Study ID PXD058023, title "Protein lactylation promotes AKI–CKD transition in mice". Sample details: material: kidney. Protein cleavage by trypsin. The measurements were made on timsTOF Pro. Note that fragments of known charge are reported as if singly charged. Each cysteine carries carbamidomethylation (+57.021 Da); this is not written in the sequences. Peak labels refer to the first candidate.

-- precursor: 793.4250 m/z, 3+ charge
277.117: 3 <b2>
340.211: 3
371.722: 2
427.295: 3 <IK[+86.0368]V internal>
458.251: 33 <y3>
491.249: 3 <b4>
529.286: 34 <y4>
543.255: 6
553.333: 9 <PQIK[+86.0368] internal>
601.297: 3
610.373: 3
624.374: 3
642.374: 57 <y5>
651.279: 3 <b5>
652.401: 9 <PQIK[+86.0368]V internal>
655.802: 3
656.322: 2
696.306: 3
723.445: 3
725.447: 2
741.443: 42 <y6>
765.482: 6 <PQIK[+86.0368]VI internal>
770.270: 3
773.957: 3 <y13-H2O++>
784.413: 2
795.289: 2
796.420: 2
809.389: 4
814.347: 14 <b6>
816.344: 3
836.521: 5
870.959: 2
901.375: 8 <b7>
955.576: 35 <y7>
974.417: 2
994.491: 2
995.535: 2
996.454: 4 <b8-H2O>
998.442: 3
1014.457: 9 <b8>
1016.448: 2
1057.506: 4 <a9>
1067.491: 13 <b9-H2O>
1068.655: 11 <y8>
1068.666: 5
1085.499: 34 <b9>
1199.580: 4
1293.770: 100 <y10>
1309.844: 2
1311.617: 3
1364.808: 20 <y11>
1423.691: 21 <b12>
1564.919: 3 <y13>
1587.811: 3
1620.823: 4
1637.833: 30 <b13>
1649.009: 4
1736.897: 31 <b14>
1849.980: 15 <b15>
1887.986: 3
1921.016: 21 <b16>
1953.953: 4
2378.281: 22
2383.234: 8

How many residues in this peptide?
It has 19 residues.

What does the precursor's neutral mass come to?
Using (m/z − 1.00728) × 3, the mass is 2377.253 Da.

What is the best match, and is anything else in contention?
FELTCYSLAPQIK[+86.0368]VIAPWR (90%)